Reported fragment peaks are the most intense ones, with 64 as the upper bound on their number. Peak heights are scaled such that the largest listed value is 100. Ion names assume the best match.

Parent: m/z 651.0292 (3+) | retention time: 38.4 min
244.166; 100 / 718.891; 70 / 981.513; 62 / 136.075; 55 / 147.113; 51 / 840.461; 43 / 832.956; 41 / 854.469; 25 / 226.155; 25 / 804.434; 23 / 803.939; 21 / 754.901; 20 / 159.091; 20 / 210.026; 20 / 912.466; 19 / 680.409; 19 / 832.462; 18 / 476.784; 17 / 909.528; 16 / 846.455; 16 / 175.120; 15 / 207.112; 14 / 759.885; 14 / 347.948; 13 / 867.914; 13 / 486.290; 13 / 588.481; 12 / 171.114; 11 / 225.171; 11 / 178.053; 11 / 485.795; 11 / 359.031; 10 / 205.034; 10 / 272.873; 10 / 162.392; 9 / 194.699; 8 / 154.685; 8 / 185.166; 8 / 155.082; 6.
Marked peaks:
147.113  y(1)
244.166  y(2)
485.795  y(9)^2
680.409  b(6)
981.513  b(8)
718.891  b(12)^2
803.939  b(14)^2
854.469  b(15)^2
226.155  y(2)-18
476.784  y(9)-18^2
175.120  b(3)-18^2
171.114  internal AV
159.091  imm(W)
804.434  b(14)^2 iso1
Shortlist:
1. RIPLAEWDARIDAVTPK (90%)
Modifications: none
Formula: C88H143N25O25
Theoretical neutral mass: 1950.0687 Da
Precursor mass error: -1.5 ppm
Share of listed intensity explained: 53%
Bond coverage: 6 of 16
From protein: Cytochrome b-c1 complex subunit 1, mitochondrial (LOC106565806, A0A1S3LCZ9)
Location: 417-433
Species: Salmo salar

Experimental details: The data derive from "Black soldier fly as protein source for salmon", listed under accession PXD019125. Organism(s): Salmo salar. The study tested how diets with graded levels of black soldier fly larvae meal or paste, replacing part of the protein of a fishmeal and plant protein control diet, affect gut health, immune response and the skin mucus proteome of pre-smolt Atlantic salmon. Seven diets (two controls, three larvae meal levels, two larvae paste levels) were fed to triplicate tanks for seven weeks, and skin mucus from three fish per diet was analysed by label-free proteomics. Conditions of this sample: material: skin mucus; time: 7 weeks of feeding. Protein cleavage by trypsin. Note that the data were acquired on Q Exactive with HCD fragmentation.